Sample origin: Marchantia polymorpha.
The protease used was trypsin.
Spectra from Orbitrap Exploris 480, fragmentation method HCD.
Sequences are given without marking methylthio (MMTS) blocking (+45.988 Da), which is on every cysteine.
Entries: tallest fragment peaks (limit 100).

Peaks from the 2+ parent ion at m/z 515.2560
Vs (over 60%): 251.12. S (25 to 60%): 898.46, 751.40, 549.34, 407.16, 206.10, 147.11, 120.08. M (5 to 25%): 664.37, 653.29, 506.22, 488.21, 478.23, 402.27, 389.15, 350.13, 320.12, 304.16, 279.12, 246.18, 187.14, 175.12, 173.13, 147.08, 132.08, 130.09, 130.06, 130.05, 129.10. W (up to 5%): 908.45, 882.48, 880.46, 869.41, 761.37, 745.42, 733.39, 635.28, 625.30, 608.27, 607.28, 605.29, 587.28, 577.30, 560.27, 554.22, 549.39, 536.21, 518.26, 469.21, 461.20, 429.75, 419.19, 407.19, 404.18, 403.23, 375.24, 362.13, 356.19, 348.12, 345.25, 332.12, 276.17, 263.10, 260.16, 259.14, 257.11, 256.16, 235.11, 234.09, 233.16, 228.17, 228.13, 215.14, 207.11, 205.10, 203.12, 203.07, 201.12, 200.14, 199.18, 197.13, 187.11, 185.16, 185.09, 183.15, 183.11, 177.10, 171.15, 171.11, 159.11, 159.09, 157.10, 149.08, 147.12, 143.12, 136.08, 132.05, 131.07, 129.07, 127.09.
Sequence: MFSDFGVVK, 99%
Modifications: none | Formula: C48H72N10O13S | Error: -2.6 ppm | Matched intensity: 61% | Precursor neutral mass: 1028.497 Da
Labelled peaks:
- imm(F), 120.08
- y1-H2O, 129.10
- y1-NH3, 130.09
- y1, 147.11
- internal GV, 157.10
- internal FG-CO, 177.10
- internal SD, 203.07
- internal FG, 205.10
- internal FS-CO, 207.11
- y2-H2O, 228.17
- internal FS, 235.11
- y2, 246.18
- a2, 251.12
- internal GVV, 256.16
- internal DF, 263.10
- b2, 279.12
- internal FGV, 304.16
- internal DFG, 320.12
- internal FSD-H2O, 332.12
- y3, 345.25
- internal FSD, 350.13
- y4, 402.27
- internal FGVV, 403.23
- internal SDFG, 407.16
- internal DFGV, 419.19
- y5, 549.34
- y6, 664.37
- y7-H2O, 733.39
- y7, 751.40
- y8-H2O, 880.46
- y8, 898.46